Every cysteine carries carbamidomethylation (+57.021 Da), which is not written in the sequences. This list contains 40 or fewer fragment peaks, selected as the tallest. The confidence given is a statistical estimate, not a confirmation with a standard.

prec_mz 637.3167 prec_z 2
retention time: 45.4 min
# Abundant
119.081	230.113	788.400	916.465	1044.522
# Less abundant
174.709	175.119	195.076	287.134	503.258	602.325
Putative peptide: TQGAGAWVEQAR, probability 0.99
PTMs: none; Precursor mass error: -1.8 ppm; Explained intensity: 82%; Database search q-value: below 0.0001; Order not shown by the fragments: T1-Q2, G5-A6, E9-A11
Peaks accounted for: 175.119 (y1), 503.258 (y4), 602.325 (y5), 788.400 (y6), 916.465 (y8), 1044.522 (y10), 230.113 (b2), 287.134 (b3)

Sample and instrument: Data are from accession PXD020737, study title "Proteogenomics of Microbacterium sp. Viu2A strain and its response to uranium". Origin (species): Microbacterium sp. Experimental condition: strain: Viu2A. Digestion enzyme: trypsin. The instrument was Q Exactive HF.